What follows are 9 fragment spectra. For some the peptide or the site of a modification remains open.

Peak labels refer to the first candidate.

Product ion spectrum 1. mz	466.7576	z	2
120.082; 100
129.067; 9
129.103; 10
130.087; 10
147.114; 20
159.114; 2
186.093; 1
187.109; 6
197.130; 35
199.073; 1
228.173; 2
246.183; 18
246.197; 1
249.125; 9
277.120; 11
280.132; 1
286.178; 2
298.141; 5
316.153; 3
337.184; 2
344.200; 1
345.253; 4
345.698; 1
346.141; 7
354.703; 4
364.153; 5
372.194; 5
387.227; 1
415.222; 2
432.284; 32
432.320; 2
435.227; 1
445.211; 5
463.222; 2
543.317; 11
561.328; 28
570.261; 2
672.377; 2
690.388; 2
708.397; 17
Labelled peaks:
y1 +K: 147.114
y2 +V: 246.183
y3 +V: 345.253
y4 +S: 432.284
y5 +E: 561.328
y6 +F: 708.397
y6(2+): 354.703
b3 +(pyro)-EIF: 372.194
y1-H2O: 129.103
y1-NH3: 130.087
y2-H2O: 228.173
y5-H2O: 543.317
y6-H2O: 690.388
y6-H2O(2+): 345.698
b5-H2O: 570.261
a2: 197.130
a3: 344.200
int. SV-CO: 159.114
int. SV: 187.109
int. FE-CO: 249.125
int. FE: 277.120
int. SVV: 286.178
int. ESV-H2O: 298.141
int. ESV: 316.153
int. FES-H2O: 346.141
int. FES: 364.153
int. ESVV: 415.222
int. FESV: 463.222
Imm-F: 120.082
Call: (pyro)-EIFESVVK (prob. 75%) or anything else (prob. 25%)

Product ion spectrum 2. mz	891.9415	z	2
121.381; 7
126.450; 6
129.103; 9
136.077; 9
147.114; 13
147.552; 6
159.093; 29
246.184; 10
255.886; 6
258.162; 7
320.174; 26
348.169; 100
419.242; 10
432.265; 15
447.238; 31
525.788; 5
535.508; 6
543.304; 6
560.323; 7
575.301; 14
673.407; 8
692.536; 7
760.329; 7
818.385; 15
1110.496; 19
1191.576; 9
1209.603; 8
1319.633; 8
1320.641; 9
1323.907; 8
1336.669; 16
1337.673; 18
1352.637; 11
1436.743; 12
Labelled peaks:
y1 +K: 147.114
y2 +V: 246.184
y3 +W: 432.265
y4 +Q: 560.323
y5 +L: 673.407
y10: 1336.669
b3 +LN(-nh3)H: 348.169
b4 +V: 447.238
b5 +Q: 575.301
b7 +QD: 818.385
b9 +YE: 1110.496
y1-H2O: 129.103
y9-NH3: 1191.576
y10-NH3: 1319.633
a3: 320.174
a4: 419.242
Imm-Y: 136.077
Imm-W: 159.093
y10-NH3 M+1: 1320.641
y10 M+1: 1337.673
Call: LN(-nh3)HVQQDYELQWVK (prob. 70%) or anything else (prob. 30%)

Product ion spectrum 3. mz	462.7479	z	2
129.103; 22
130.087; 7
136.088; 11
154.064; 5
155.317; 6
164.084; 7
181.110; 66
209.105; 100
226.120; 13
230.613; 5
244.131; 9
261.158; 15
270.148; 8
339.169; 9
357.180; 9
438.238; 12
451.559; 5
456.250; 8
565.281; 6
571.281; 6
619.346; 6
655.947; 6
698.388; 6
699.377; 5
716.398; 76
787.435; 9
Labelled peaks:
y2 +NK: 261.158
y6: 619.346
y7 +P: 716.398
y8 +A: 787.435
b2 +HA: 209.105
b6: 565.281
y1-H2O: 129.103
y1-NH3: 130.087
y2-NH3: 244.131
y7-H2O: 698.388
y7-NH3: 699.377
a2: 181.110
int. PAT: 270.148
int. PATS: 357.180
int. PATSV: 456.250
Call: HAPATSVNK (prob. 99%)
Modifications: none
Formula: C39H65N13O13
Mass error: -1.3 ppm
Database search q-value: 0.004
Protein's organism: Trichoplusia ni
Peptide ends: one end was not made by the enzyme
Order not shown by the fragments: A4-S6, N8-K9

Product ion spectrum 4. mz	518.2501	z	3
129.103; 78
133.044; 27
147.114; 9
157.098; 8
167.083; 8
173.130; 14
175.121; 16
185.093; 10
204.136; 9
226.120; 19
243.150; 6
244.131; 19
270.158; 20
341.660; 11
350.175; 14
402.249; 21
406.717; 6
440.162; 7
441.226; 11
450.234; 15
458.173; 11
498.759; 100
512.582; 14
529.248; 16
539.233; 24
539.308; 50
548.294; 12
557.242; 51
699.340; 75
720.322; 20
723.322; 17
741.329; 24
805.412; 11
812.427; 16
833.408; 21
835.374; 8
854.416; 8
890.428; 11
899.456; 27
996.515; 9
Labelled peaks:
y1 +R: 175.121
y3 +QV: 402.249
y4 +H: 539.308
y4(2+): 270.158
y5 +C(cam): 699.340
y5(2+): 350.175
y6 +I: 812.427
y6(2+): 406.717
y7 +S: 899.456
y7(2+): 450.234
y8 +P: 996.515
y8(2+): 498.759
y9(2+) +V: 548.294
b4: 458.173
b5 +V: 557.242
b7 +PS: 741.329
b8 +I: 854.416
y5-NH3(2+): 341.660
y7-H2O(2+): 441.226
b4-H2O: 440.162
b5-H2O: 539.233
b7-H2O: 723.322
a5: 529.248
p-NH3(3+): 512.582
int. PS-CO: 157.098
int. PS-H2O: 167.083
int. PS: 185.093
int. DK: 244.131
Imm-C(cam): 133.044
Call: C(pyrocam)ADKVPSIC(cam)HQVR (prob. 70%) or anything else (prob. 30%)

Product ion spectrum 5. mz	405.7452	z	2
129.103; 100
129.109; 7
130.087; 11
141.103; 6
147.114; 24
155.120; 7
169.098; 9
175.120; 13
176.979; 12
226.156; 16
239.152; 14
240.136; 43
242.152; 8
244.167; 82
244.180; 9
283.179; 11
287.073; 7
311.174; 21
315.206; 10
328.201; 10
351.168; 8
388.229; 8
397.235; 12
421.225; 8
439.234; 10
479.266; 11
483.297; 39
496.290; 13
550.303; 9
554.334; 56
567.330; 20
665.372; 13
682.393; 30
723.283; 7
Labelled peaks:
y1 +K: 147.114
y2 +P: 244.167
y3 +A: 315.206
y5 +PA: 483.297
y5(2+): 242.152
y6 +A: 554.334
y7 +Q: 682.393
b3 +KQA: 328.201
b5 +PA: 496.290
b6 +A: 567.330
y1-H2O: 129.103
y1-NH3: 130.087
y2-H2O: 226.156
y7-NH3: 665.372
b2-H2O: 239.152
b2-NH3: 240.136
b3-NH3: 311.174
b5-NH3: 479.266
b6-NH3: 550.303
p-NH3(2+): 397.235
int. AP-CO: 141.103
int. AP: 169.098
Call: KQAPAAPK (prob. 99%)
Modifications: none
Formula: C36H63N11O10
Mass error: -0.1 ppm
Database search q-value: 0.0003
Protein's organism: Trichoplusia ni
Peptide ends: one end was not made by the enzyme
Order not shown by the fragments: P4-A5

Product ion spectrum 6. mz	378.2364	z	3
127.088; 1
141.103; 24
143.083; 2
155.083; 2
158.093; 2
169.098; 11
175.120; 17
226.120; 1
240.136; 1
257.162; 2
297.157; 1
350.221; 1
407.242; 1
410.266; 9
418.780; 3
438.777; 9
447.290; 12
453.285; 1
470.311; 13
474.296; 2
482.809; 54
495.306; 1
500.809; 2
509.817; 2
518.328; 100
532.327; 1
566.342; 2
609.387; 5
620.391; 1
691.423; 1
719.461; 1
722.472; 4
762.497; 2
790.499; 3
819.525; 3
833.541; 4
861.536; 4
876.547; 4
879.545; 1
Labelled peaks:
y1 +R: 175.120
y4 +PVV: 470.311
y7(2+) +PLR: 418.780
y8(2+) +G: 447.290
y9(2+) +A: 482.809
y10(2+) +A: 518.328
b2 +PA: 169.098
b3 +A: 240.136
b4 +G: 297.157
y1-NH3: 158.093
y2-NH3: 257.162
y4-NH3: 453.285
y5-NH3: 609.387
y6-NH3: 722.472
y7-NH3: 819.525
y7-NH3(2+): 410.266
y8-NH3: 876.547
y8-NH3(2+): 438.777
y9-NH3(2+): 474.296
y10-NH3(2+): 509.817
a2: 141.103
int. GP-CO: 127.088
int. AA: 143.083
int. GP: 155.083
int. AGP: 226.120
Call: PAAGPLRPVVR (prob. 99%)
Modifications: none
Formula: C51H89N17O12
Mass error: -0.3 ppm
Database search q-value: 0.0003
Protein's organism: Trichoplusia ni
Order not shown by the fragments: P5-R7, P8-V10

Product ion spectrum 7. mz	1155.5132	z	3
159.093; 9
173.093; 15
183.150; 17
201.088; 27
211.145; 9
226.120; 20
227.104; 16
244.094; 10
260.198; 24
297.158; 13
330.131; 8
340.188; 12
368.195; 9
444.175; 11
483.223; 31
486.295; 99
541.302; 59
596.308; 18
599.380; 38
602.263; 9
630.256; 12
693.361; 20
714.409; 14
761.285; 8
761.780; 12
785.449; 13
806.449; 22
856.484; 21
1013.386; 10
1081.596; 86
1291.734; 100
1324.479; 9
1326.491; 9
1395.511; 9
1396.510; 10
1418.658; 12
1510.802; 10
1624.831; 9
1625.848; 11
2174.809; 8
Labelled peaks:
y2 +IK: 260.198
y4 +PE: 486.295
y5 +I: 599.380
y6 +D: 714.409
y7 +A: 785.449
y8 +A: 856.484
y10 +PQ: 1081.596
y10(2+): 541.302
y12 +PL: 1291.734
y15 +DSM: 1624.831
b2 +AE: 201.088
b3 +E: 330.131
b4 +N: 444.175
b5 +W: 630.256
b11: 1324.479
b12 +A: 1395.511
a2: 173.093
a5: 602.263
int. PL-CO: 183.150
int. PL: 211.145
int. PQ: 226.120
int. PE: 227.104
int. EN: 244.094
int. PQA: 297.158
int. IPE: 340.188
int. PQAA: 368.195
int. PQAAD: 483.223
int. PQAADI: 596.308
Imm-W: 159.093
b12 M+1: 1396.510
Call: AEENWNDENAEAGSMAVDSMPLPQAADIPEIK and a sodium ion in place of a proton (+21.982 Da), position not fixed by the fragments (prob. 40%) or anything else (prob. 60%)

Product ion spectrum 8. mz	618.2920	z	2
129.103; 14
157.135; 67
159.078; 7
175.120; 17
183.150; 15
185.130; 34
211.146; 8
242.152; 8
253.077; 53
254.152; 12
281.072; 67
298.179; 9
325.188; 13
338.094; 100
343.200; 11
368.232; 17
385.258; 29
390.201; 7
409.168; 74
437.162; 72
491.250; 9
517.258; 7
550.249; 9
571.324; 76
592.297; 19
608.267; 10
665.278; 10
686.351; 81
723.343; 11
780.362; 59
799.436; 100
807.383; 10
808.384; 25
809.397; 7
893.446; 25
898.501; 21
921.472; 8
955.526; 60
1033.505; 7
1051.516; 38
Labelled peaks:
y1 +R: 175.120
y3 +PL: 385.258
y5 +GE: 571.324
y6 +D: 686.351
y7 +I: 799.436
y8 +V: 898.501
y9 +G: 955.526
b2 +C(pyrocam)H: 281.072
b3 +G: 338.094
b4 +V: 437.162
b5 +I: 550.249
b6 +D: 665.278
y3-NH3: 368.232
a2: 253.077
a4: 409.168
int. PL-CO: 183.150
int. PL: 211.146
Call: C(pyrocam)HGVIDGEPLR (prob. 40%) or anything else (prob. 60%)

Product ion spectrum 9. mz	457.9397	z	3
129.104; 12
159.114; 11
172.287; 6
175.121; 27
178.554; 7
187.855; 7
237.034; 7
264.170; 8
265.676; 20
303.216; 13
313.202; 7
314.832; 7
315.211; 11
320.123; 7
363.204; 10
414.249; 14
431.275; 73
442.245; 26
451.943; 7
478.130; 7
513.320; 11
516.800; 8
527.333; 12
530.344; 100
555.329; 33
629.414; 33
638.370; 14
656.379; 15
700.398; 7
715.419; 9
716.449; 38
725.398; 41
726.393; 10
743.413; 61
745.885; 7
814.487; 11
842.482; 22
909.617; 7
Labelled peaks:
y1 +R: 175.121
y2 +K: 303.216
y3 +Q: 431.275
y4 +V: 530.344
y4(2+): 265.676
y5 +V: 629.414
y5(2+): 315.211
y6 +S: 716.449
b2 +(carb)-IR: 313.202
b3 +E: 442.245
b4 +L: 555.329
b5 +T: 656.379
b6 +S: 743.413
b7 +V: 842.482
y4-NH3: 513.320
b5-H2O: 638.370
b6-H2O: 725.398
b6-H2O(2+): 363.204
a1: 129.104
a3: 414.249
a4: 527.333
a6: 715.419
a7: 814.487
p-H2O(3+): 451.943
Call: (carb)-IRELTSVVQKR (prob. 90%)
Modifications: carbamylation on the N-terminus
Formula: C58H106N20O18
Mass error: -1.5 ppm
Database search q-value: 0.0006
Order not shown by the fragments: I1-R2

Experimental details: The sample was sourced from Trichoplusia ni. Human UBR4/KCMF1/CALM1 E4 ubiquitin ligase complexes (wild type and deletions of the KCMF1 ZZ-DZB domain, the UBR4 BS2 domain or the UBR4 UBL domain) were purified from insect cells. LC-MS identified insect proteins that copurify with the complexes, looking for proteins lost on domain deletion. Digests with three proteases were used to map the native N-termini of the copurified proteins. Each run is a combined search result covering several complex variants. Sample conditions: strain: High Five cells; material: purified recombinant human UBR4/KCMF1/CALM1 complex with copurified insect proteins; extract: HisTrap affinity and size-exclusion purification. Protease used: trypsin. MS2 spectra: HCD, acquired on Orbitrap Exploris 480.